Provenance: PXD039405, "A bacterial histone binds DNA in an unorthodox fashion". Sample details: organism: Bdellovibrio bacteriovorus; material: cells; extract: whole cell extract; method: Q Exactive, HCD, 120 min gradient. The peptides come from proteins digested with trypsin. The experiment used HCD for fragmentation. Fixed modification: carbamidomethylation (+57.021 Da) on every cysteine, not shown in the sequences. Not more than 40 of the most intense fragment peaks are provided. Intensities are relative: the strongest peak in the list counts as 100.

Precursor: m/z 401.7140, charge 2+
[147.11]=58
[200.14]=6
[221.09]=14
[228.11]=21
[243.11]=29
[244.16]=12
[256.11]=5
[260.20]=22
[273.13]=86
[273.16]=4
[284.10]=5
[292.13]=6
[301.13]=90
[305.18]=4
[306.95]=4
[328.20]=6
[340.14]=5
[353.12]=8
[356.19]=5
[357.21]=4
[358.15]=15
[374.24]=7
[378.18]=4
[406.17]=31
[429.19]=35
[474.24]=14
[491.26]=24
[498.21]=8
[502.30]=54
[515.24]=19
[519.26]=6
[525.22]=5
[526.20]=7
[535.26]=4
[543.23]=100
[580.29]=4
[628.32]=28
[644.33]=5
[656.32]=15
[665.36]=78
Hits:
1. HYGANIK (0.99)
Elemental formula: C36H55N11O10
Share of listed intensity explained: 83%
Cleavages seen: 6 of 6
Protein match: Putative glutamate--cysteine ligase (gshA, Q6MH05)
Position in protein: 79-85
Taxon: Bdellovibrio bacteriovorus
Measured neutral mass: 801.413 Da
Residues whose order the peaks leave open: none
Marked peaks:
147.11 y1
260.20 y2
374.24 y3
502.30 y5
665.36 y6
301.13 b2
358.15 b3
429.19 b4
543.23 b5
656.32 b6
357.21 y3-NH3
340.14 b3-H2O
525.22 b5-H2O
526.20 b5-NH3
273.13 a2
515.24 a5
628.32 a6
221.09 internal YG
243.11 internal GAN
292.13 internal YGA
356.19 internal GANI
406.17 internal YGAN